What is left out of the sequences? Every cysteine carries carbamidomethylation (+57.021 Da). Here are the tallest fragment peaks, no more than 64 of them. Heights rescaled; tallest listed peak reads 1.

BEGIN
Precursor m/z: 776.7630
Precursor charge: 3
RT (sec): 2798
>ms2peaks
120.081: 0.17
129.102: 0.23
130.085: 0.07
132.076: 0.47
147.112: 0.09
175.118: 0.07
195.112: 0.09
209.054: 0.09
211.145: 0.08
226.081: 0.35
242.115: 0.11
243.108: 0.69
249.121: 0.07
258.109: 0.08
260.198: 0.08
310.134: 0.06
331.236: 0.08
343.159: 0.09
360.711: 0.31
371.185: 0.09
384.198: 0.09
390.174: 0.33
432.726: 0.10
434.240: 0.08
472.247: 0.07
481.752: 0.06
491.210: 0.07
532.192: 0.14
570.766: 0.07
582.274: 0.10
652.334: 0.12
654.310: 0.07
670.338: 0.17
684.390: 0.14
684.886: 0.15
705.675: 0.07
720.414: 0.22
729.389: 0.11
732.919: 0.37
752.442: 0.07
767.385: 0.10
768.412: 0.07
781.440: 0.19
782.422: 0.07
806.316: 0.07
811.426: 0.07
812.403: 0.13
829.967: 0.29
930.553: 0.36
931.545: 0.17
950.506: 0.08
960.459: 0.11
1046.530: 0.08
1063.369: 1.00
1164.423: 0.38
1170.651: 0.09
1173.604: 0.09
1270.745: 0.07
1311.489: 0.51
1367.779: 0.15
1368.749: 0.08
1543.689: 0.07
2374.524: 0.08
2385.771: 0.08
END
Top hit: QELLDAPPPPPAATPLPPITHR
Confidence: high
PTMs: none
Chemical formula: C107H170N28O30
Theoretical neutral mass: 2327.2638 Da
Source protein: LIn-8 Domain containing (lido-12, O17152)
Location: 6-27
Residues whose order the peaks leave open: Q1-E2, L4-A6, P11-T14, P15-L16, P17-H21
What each peak is: 175.118: y1; 258.109: b2; 360.711: y6^2; 371.185: b3; 434.240: PPPAA internal; 582.274: b5-NH3; 652.334: b6-H2O; 670.338: b6; 684.390: y13^2; 684.886: y13^2 isotope; 720.414: y6; 732.919: y14^2; 767.385: b7; 781.440: y15^2; 829.967: y16^2; 930.553: y8; 1270.745: y12; 1367.779: y13

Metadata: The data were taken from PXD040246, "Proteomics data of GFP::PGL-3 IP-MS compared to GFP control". Species of origin: Caenorhabditis elegans. The sample: material: embryos; treatment: heat stress (26 °C); extract: GFP-Trap immunoprecipitation. The proteins were cleaved with trypsin. Fragment spectra were generated by HCD and measured on Orbitrap Exploris 480.